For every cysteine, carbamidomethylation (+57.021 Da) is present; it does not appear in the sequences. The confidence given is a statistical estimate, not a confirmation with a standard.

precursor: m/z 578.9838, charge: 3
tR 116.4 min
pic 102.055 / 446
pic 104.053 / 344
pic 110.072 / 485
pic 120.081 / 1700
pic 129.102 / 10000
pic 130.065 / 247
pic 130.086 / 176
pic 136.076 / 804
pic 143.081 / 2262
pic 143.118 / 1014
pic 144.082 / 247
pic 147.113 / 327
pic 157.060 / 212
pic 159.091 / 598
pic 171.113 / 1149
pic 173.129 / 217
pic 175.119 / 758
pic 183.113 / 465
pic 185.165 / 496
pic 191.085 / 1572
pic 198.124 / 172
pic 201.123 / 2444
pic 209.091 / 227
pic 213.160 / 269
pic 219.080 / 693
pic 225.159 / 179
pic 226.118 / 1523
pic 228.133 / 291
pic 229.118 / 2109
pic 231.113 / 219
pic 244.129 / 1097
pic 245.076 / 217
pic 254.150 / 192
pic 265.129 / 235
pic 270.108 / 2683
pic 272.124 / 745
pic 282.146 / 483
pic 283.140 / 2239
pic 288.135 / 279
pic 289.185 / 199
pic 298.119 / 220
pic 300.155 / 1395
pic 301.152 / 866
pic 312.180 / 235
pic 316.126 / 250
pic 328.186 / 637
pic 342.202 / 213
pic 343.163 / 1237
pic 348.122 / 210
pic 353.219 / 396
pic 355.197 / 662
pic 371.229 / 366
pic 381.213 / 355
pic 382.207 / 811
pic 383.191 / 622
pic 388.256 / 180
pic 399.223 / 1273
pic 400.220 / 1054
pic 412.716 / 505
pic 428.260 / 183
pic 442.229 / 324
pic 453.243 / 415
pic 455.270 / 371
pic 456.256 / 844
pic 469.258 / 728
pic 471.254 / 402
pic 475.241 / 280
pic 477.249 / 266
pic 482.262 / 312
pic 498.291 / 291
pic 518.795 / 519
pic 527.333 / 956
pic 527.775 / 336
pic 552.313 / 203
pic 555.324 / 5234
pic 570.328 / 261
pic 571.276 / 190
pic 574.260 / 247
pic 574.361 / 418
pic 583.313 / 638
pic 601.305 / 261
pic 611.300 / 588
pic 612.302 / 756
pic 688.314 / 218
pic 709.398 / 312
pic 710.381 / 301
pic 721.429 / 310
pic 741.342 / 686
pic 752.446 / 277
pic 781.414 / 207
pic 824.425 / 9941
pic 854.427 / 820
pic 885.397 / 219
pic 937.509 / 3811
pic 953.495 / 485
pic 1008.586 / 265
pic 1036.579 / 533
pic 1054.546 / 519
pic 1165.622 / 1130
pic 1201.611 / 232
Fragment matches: 147.113 is y1 +K, 244.129 is y2 +D[Dehydrated], 301.152 is y3 +G, 400.220 is y4 +V, 471.254 is y5 +A, 570.328 is y6 +V, 456.256 is b4, 555.324 is b5 +V, 709.398 is b7 +PG, 824.425 is b8 +D, 412.716 is b8^2, 937.509 is b9 +I, 469.258 is b9^2, 1036.579 is b10 +V, 518.795 is b10^2, 1165.622 is b11 +E, 583.313 is b11^2, 129.102 is y1-H2O, 130.086 is y1-NH3, 226.118 is y2-H2O, 283.140 is y3-H2O, 382.207 is y4-H2O, 383.191 is y4-NH3, 453.243 is y5-H2O, 552.313 is y6-H2O, 781.414 is y8-NH3, 428.260 is a4, 527.333 is a5, 1008.586 is a10, 143.118 is int VA-CO, 171.113 is int VA, 185.165 is int IV-CO, 201.123 is int DI-CO, 213.160 is int IV, 228.133 is int AVG, 229.118 is int DI, 254.150 is int VPG, 270.108 is int PGD, 282.146 is int EVA-H2O, 300.155 is int EVA, 328.186 is int DIV, 342.202 is int IVE, 399.223 is int VEVA, 482.262 is int PGDIV, 611.300 is int PGDIVE, 102.055 is immonium E
Sequence: ARDIVPGDIVEVAVGD[Dehydrated]K (medium, 80%)
Precursor neutral mass: 1733.930 Da

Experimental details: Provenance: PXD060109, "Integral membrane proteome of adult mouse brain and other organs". Sample species: Mus musculus. Recorded for this sample: genotype: wild type; material: skeletal muscle; extract: integral membrane fraction (carbonate-extracted); time: adult. Proteins were proteolysed with trypsin.